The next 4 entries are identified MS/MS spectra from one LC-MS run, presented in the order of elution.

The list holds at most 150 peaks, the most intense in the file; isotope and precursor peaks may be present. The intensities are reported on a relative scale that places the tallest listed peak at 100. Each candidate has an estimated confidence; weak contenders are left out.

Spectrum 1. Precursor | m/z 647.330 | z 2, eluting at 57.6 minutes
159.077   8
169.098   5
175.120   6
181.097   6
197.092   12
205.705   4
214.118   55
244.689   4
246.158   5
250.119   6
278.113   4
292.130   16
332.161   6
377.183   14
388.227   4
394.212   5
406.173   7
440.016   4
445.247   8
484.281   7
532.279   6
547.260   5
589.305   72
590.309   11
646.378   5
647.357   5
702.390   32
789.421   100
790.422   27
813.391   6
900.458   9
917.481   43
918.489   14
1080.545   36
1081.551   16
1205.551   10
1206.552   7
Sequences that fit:
* VNYQSIGSGGGVR	99%
Ion assignments:
175.120	y1
197.092	b2-NH3
214.118	b2
250.119	internal-NY-CO
278.113	internal-NY
292.130	internal-YQ
377.183	b3
388.227	y4
406.173	internal-NYQ
445.247	y5
532.279	y6
589.305	y7
590.309	y7 M+1
702.390	y8
789.421	y9
790.422	y9 M+1
900.458	y10-NH3
917.481	y10
918.489	y10 M+1
1080.545	y11
1081.551	y11 M+1

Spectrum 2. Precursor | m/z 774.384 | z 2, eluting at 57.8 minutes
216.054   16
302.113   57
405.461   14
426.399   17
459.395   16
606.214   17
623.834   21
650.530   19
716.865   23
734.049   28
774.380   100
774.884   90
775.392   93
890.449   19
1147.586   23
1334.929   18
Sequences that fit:
* DWVEKDKEEIEK	90%
Ion assignments:
302.113	b2
623.834	y10^2
716.865	y11^2
774.380	parent^2
774.884	parent^2 M+1
775.392	parent^2 M+2
890.449	y7
1147.586	y9

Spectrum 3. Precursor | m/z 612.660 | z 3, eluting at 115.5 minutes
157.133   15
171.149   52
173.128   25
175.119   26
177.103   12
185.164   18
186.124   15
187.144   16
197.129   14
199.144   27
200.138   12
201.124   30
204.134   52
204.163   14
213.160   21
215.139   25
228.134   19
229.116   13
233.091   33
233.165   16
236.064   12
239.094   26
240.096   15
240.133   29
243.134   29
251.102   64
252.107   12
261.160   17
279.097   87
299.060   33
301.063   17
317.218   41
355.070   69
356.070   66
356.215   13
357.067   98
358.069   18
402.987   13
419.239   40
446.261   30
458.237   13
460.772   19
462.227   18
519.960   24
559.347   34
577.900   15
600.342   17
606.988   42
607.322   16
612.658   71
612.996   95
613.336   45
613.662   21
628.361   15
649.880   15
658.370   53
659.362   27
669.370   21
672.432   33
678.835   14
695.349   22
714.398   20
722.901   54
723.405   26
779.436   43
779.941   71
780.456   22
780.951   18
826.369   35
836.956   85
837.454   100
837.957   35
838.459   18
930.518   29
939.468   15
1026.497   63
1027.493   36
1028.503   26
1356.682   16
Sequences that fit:
* YDLEKEKEELLELGK	99%
Ion assignments:
186.124	y2-H2O
204.134	y2
251.102	a2
252.107	a2 M+1
279.097	b2
317.218	y3
446.261	y4
519.960	y13^3
559.347	y5
606.988	parent-NH3^3
607.322	parent-NH3^3 M+1
612.658	parent^3
612.996	parent^3 M+1
613.336	parent^3 M+2
658.370	y11^2
672.432	y6
714.398	y12-NH3^2
722.901	y12^2
723.405	y12^2 M+1
779.436	y13^2
779.941	y13^2 M+1
836.956	y14^2
837.454	y14^2 M+1
837.957	y14^2 M+2
838.459	y14^2 M+3
930.518	y8

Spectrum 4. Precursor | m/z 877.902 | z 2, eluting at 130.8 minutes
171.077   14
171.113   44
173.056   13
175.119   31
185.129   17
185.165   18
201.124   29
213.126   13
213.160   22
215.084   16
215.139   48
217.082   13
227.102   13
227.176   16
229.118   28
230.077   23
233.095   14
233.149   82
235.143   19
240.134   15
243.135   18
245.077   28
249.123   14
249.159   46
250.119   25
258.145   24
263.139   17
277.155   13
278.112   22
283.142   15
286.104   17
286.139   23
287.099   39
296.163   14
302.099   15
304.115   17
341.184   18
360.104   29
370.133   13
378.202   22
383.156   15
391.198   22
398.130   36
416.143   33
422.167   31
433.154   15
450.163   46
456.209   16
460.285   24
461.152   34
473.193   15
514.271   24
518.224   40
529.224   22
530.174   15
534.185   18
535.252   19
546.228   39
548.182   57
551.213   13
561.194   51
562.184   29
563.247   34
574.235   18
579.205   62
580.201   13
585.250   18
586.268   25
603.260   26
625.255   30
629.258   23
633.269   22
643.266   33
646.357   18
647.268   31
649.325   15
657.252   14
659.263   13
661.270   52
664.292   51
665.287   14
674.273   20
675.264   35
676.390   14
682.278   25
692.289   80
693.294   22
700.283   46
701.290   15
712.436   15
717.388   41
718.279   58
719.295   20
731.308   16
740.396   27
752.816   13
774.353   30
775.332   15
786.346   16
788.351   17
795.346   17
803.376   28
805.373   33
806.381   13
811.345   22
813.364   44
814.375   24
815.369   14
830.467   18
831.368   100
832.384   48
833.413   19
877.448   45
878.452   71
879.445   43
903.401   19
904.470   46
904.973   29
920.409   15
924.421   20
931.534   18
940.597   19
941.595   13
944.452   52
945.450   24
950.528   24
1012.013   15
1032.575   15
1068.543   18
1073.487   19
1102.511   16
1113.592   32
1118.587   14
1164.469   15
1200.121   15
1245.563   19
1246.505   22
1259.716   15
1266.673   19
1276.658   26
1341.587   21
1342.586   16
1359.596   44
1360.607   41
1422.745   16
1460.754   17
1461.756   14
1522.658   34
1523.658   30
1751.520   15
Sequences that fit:
* GISTDEDIIEGDNYLT	99%
Ion assignments:
171.113	b2
215.139	y2-H2O
233.149	y2
240.134	b3-H2O
258.145	b3
286.104	internal-STD-H2O
287.099	internal-GDN
302.099	internal-EGD
304.115	internal-STD
341.184	b4-H2O
360.104	internal-DED
378.202	y3-H2O
391.198	internal-NYL
416.143	internal-EGDN
433.154	internal-STDE
450.163	internal-GDNY
456.209	b5-H2O
461.152	internal-TDED
585.250	b6-H2O
603.260	b6
664.292	y6-H2O
665.287	y6-NH3
700.283	b7-H2O
701.290	b7-H2O M+1
718.279	b7
803.376	a8
811.345	y7
813.364	b8-H2O
814.375	b8-H2O M+1
831.368	b8
924.421	y8
944.452	b9
945.450	b9 M+1
1073.487	b10
1245.563	b12
1341.587	b13-H2O
1342.586	b13-H2O M+1
1359.596	b13
1360.607	b13 M+1
1522.658	b14
1523.658	b14 M+1

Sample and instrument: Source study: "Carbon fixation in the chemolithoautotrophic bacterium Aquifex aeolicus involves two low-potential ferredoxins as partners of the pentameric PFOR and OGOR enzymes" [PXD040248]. Sample species: Aquifex aeolicus. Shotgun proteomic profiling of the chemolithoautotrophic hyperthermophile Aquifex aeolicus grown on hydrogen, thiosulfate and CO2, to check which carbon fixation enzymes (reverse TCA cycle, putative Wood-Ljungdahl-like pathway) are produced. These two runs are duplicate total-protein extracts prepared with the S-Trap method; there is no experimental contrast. Proteins were proteolysed with trypsin. Data were collected with HCD fragmentation on Q Exactive.